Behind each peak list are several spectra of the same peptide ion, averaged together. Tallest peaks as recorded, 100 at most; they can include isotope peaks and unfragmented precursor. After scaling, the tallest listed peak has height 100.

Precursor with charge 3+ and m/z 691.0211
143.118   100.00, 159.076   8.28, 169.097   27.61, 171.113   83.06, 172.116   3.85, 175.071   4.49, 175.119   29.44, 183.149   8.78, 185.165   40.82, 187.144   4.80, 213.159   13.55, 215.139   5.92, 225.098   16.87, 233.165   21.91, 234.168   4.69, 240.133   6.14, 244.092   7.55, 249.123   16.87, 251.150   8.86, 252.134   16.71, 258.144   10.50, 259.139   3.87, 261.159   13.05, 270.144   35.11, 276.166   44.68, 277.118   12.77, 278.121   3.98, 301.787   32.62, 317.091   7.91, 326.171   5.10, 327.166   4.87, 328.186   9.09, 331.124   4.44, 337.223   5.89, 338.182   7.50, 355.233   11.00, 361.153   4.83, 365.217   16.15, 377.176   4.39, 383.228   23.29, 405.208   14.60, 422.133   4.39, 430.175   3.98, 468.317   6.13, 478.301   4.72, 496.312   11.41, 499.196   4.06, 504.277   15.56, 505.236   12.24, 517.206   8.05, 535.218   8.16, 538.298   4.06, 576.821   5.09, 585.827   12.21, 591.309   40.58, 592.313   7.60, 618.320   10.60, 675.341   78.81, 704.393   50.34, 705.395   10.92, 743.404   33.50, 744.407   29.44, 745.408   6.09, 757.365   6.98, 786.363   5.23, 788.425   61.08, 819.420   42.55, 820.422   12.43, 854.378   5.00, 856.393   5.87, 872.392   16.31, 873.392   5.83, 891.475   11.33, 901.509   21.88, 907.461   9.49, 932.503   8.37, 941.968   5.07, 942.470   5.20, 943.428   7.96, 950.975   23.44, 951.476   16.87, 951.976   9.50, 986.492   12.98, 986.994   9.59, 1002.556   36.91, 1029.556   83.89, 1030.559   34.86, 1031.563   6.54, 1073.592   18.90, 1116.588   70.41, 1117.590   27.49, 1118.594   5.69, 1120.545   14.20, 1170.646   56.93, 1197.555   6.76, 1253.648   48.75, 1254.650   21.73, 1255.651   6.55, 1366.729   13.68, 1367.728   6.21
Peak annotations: 175.119 -> y1; 276.166 -> y2; 405.208 -> y3; 504.277 -> y4; 591.309 -> y5; 704.393 -> y6; 819.420 -> y7; 932.503 -> y8; 1029.556 -> y9; 1116.588 -> y10; 1253.648 -> y11; 1366.729 -> y12; 907.461 -> y16^2+; 950.975 -> y17^2+; 986.492 -> y18^2+; 171.113 -> b2; 258.144 -> b3; 259.139 -> y2-NH3; 618.320 -> y11-H2O^2+; 941.968 -> y17-H2O^2+; 240.133 -> b3-H2O; 327.166 -> b4-H2O; 143.118 -> a2; 159.076 -> int(AS); 175.071 -> int(SS); 225.098 -> int(HS); 251.150 -> int(LH); 326.171 -> int(PID); 338.182 -> int(LHS); 361.153 -> int(C(+57.02)SL); 422.133 -> int(SSC(+57.02)S); 172.116 -> b2 M+1; 592.313 -> y5 M+1; 705.395 -> y6 M+1; 820.422 -> y7 M+1; 942.470 -> y17-H2O^2+ M+1; 951.476 -> y17^2+ M+1; 951.976 -> y17^2+ M+2; 986.994 -> y18^2+ M+1; 1030.559 -> y9 M+1; 1031.563 -> y9 M+2; 1117.590 -> y10 M+1; 1118.594 -> y10 M+2; 1254.650 -> y11 M+1; 1255.651 -> y11 M+2; 1367.728 -> y12 M+1
Top candidate: VASSC(+57.02)SLLHSPIDLSVETR
Est. probability: 0.99
Monoisotopic mass: 2070.0416 Da | Share of listed intensity explained: 53%

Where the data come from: Origin (species): Escherichia coli. Fragmentation mode: HCD.